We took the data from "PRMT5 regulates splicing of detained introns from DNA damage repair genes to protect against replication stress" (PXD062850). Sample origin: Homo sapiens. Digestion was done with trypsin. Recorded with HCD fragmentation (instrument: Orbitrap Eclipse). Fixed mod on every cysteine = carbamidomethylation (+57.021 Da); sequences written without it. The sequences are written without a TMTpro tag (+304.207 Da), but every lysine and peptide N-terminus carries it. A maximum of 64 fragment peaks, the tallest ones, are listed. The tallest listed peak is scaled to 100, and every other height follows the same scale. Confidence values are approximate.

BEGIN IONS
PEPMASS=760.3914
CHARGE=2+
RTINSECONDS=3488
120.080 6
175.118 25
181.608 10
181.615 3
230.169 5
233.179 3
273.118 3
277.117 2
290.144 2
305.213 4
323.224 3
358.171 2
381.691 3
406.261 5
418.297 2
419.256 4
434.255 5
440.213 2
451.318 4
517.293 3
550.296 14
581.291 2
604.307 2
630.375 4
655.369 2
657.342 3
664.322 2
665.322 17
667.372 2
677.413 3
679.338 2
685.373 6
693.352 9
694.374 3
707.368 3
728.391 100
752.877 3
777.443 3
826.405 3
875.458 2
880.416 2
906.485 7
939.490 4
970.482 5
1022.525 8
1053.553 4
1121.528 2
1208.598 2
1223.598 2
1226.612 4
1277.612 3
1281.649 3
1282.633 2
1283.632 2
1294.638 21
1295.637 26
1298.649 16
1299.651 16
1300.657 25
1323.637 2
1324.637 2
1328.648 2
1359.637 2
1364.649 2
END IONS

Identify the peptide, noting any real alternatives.
  EM[+15.9949]LFEFIDR 99%

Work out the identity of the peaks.
175.118 -> y1; 290.144 -> y2; 550.296 -> y4; 679.338 -> y5; 826.405 -> y6; 939.490 -> y7; 434.255 -> b1; 581.291 -> b2; 694.374 -> b3; 970.482 -> b5; 273.118 -> y2-NH3; 1022.525 -> y8-CH4SO; 517.293 -> b2-CH4SO; 630.375 -> b3-CH4SO; 777.443 -> b4-CH4SO; 906.485 -> b5-CH4SO; 1053.553 -> b6-CH4SO; 406.261 -> a1; 728.391 -> prec-CH4SO 2+; 120.080 -> Imm-F; 305.213 -> cleaved tag

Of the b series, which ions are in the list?
b1, b2, b3 and b5.

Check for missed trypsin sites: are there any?
It has none.

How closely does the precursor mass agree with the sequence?
The m/z calculates to 760.3929, so the error is -2.0 ppm.

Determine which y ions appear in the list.
y1, y2, y4, y5, y6 and y7.